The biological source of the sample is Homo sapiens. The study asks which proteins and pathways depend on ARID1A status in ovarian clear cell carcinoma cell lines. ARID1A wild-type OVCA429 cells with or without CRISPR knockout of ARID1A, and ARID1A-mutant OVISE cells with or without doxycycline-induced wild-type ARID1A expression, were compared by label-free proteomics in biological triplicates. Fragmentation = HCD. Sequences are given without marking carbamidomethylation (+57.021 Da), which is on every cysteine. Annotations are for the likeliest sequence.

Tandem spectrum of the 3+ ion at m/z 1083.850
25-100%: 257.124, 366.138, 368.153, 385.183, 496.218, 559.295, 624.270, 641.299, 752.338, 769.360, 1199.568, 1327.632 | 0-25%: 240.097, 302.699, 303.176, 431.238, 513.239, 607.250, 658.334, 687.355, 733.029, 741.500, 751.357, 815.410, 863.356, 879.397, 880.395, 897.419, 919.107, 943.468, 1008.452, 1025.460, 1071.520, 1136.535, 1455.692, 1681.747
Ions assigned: [(303.176, "y2"), (431.238, "y3"), (559.295, "y4"), (687.355, "y5"), (815.410, "y6"), (943.468, "y7"), (1071.520, "y8"), (1199.568, "y9"), (1327.632, "y10"), (1455.692, "y11"), (257.124, "b2"), (385.183, "b3"), (513.239, "b4"), (641.299, "b5"), (769.360, "b6"), (897.419, "b7"), (1025.460, "b8"), (240.097, "b2-NH3"), (368.153, "b3-NH3"), (496.218, "b4-NH3"), (624.270, "b5-NH3"), (751.357, "b6-H2O"), (752.338, "b6-NH3"), (879.397, "b7-H2O"), (880.395, "b7-NH3"), (1008.452, "b8-NH3")]
Leading candidate: QQQQQQQQQQQQQQQQQQQQQQQQR at M+1
Est. probability: 0.85
Other contenders: none of these 0.15
Molecular formula: C126H206N52O50 | Explained intensity: 76% | Protein: Transcriptional activator MN1 (MN1, Q10571) | Observed mass: 3248.528 Da (M+1 peak)